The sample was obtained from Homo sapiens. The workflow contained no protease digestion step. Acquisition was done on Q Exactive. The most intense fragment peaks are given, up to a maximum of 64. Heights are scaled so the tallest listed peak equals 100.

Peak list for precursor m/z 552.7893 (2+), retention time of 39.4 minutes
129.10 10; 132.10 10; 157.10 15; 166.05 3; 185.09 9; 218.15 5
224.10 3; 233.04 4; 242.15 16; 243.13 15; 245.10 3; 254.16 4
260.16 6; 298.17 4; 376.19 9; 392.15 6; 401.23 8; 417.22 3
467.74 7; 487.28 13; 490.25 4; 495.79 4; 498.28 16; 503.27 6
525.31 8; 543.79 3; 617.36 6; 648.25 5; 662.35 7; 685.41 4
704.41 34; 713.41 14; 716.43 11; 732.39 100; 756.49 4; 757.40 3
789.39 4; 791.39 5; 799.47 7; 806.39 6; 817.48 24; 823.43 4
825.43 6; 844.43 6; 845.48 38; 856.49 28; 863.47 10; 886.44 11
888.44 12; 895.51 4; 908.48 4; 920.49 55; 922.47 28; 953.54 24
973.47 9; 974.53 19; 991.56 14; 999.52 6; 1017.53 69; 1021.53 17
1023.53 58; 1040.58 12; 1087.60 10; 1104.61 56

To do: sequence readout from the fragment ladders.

Taking the precursor at m/z 552.7893 with its charge of 2+, we get a neutral mass of 1103.564 Da.

y ladder (C-terminus first), start = water + proton (19.018):
y1 132.10: +113.08 = L/I
y ion 617.36: +485.26 = an open gap
y ion 716.43: +99.07 = V
y ion 863.47: +147.04 = M(+15.99)
y ion 920.49: +57.02 = G
y ion 1017.53: +97.04 = P
From the last y ion to the intact peptide (MH+): 87.04 = S

For the b series, read from the N-terminus and start from a proton (1.007):
b2 185.09: +184.08 = a gap that could be P + S
b ion 757.40: +572.31 = an open gap
b ion 844.43: +87.03 = S
b ion 973.47: +129.04 = E
Between the last b ion and the whole peptide (MH+ - H2O): 113.09 = L/I

Across the two ladders, b 757.40 to the complement of y 617.36: 269.18 = a gap that could be L/I + R

The steps fix SPGM(ox)V<gap 269.18>SEL, where a mass stands for residues that they leave open. L stands for leucine or isoleucine, which have the same mass.

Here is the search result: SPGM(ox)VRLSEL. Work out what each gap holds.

269.18 = RL (calculated 269.185)
Its calculated mass is 1103.564 Da, and the precursor gives 1103.564.

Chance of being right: 99%
Fragment annotation: 132.10 (y1+) | 157.10 (a2+) | 185.09 (b2+) | 224.10 (b3-H2O+) | 243.13 (y2-H2O+) | 543.79 (precursor-H2O++) | 617.36 (y5+) | 716.43 (y6+) | 757.40 (b7+) | 799.47 (y7-CH4SO+) | 844.43 (b8+) | 856.49 (y8-CH4SO+) | 863.47 (y7+) | 920.49 (y8+) | 953.54 (y9-CH4SO+) | 973.47 (b9+) | 999.52 (y9-H2O+) | 1017.53 (y9+)
Likely also present: RPFPPHIQL [z=2] - 254.16 (b2+) | 260.16 (y2+) | 401.23 (b3+) | 498.28 (b4+) | 704.41 (y6+) | 845.48 (b7+)